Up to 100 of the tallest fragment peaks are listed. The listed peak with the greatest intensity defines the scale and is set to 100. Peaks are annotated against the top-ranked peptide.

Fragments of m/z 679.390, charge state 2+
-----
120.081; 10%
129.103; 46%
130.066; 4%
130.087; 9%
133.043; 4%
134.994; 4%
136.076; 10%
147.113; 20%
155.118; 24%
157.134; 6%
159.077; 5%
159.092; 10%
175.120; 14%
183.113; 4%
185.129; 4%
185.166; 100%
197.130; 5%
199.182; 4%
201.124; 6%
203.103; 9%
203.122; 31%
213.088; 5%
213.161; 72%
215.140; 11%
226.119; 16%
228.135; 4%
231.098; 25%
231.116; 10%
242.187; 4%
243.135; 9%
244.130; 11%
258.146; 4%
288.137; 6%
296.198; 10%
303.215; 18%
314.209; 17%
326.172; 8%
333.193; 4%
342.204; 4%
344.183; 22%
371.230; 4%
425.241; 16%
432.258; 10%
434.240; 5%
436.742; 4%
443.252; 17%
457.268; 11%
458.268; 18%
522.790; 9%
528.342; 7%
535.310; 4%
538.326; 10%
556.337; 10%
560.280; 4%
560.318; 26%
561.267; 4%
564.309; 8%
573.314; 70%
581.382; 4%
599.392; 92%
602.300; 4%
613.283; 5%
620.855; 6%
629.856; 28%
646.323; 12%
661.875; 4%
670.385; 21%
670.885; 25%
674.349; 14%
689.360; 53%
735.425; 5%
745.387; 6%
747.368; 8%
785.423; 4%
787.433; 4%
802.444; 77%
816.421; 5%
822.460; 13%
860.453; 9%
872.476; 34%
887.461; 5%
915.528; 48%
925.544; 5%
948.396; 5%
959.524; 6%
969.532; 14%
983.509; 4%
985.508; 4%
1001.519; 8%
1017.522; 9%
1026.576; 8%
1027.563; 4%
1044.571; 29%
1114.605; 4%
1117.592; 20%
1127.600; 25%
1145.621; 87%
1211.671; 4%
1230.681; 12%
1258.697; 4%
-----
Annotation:
129.10,y1-H2O
130.09,y1-NH3
147.11,y1
185.17,a2
197.13,LT-H2O internal
203.10,TE-CO internal
213.09,TE-H2O internal
213.16,b2
215.14,LT internal
231.10,TE internal
243.14,EL internal
296.20,b3-H2O
303.22,y2
314.21,b3
326.17,LTE-H2O internal
344.18,LTE internal
425.24,b4-H2O
432.26,y3
443.25,b4
457.27,LTEL internal
458.27,y7++
522.79,y8++
528.34,a5
538.33,b5-H2O
556.34,b5
560.32,y4
564.31,y9-H2O++
573.31,y9++
620.86,y10-H2O++
629.86,y10++
670.39,p-H2O++
670.89,p-H2O++ iso1
689.36,y5
785.42,y6-NH3
802.44,y6
915.53,y7
1044.57,y8
1127.60,y9-H2O
1145.62,y9
1211.67,b10
1258.70,y10
Suggested sequence: VLTELLEQERK
Probability: 99%
Modifications: none | Formula: C59H104N16O20 | Share of listed intensity explained: 65% | Cleavages seen: 10 of 10 | Protein: Treacle protein (TCOF1, Q13428) | Measured neutral mass: 1356.765 Da | Order not fixed by the main ion series: none

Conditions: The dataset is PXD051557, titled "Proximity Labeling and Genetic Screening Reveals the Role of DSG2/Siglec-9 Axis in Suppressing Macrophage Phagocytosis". The sample originates from Homo sapiens. Sample details: strain: A375 melanoma cell line; material: cells; extract: streptavidin enrichment of biotinylated proteins. Proteins were subjected to digestion with trypsin. Spectra were acquired by HCD fragmentation; the instrument was Q Exactive.